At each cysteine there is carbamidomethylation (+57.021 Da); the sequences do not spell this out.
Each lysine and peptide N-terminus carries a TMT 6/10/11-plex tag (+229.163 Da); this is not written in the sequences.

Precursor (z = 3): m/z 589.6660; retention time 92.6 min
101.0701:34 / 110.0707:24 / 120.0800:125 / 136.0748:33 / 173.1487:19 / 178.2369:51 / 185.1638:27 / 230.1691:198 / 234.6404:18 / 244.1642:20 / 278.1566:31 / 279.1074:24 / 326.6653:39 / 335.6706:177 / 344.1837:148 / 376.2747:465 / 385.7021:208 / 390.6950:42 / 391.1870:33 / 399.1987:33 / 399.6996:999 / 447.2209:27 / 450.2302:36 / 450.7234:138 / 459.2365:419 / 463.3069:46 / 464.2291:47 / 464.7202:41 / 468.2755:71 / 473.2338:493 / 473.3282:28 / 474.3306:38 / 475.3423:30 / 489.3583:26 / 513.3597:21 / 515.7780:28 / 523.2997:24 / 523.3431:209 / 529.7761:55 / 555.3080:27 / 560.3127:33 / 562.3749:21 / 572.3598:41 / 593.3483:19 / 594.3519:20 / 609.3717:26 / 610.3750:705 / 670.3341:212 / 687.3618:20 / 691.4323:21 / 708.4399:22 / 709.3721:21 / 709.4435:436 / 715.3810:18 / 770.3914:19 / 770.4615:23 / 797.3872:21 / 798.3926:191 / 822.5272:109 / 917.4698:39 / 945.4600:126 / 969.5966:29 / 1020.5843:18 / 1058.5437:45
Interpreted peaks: y1 376.2747, y2 523.3431, y3 610.3750, y4 709.4435, y5 822.5272, y6 969.5966, b2 468.2755, b2²⁺ 234.6404, b3 555.3080, b3²⁺ 278.1566, b4 670.3341, b4²⁺ 335.6706, b5 798.3926, b5²⁺ 399.6996, b6 945.4600, b6²⁺ 473.2338, b7 1058.5437, b7²⁺ 529.7761, y3-NH3 593.3483, y4-H2O 691.4323, b4-H2O²⁺ 326.6653, b5-H2O²⁺ 390.6950, b5-NH3²⁺ 391.1870, b6-H2O²⁺ 464.2291, b6-NH3²⁺ 464.7202, a6 917.4698, immonium Q 101.0701, immonium H 110.0707, immonium F 120.0800, cleaved tag 230.1691
Rank 1: THSDQFLVSFK, probability 99%
Mods: only the fixed ones; Chemical formula: C76[13C]8H129N17[15N]2O22; Precursor error: -0.4 ppm; Intensity explained: 75%; Bond coverage: 9 of 10; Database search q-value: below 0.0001; From protein: ATP synthase subunit gamma (ATP5F1C, A0ABI7YGW2); Residues: 144-154; Observed mass: 1765.976 Da; Residues whose order the peaks leave open: T1-H2

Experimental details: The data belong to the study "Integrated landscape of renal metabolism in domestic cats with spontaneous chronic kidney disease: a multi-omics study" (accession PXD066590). Sample organism: Felis catus. The sample: material: kidney cortex. For digestion, trypsin was used. Source instrument: Orbitrap Fusion Lumos.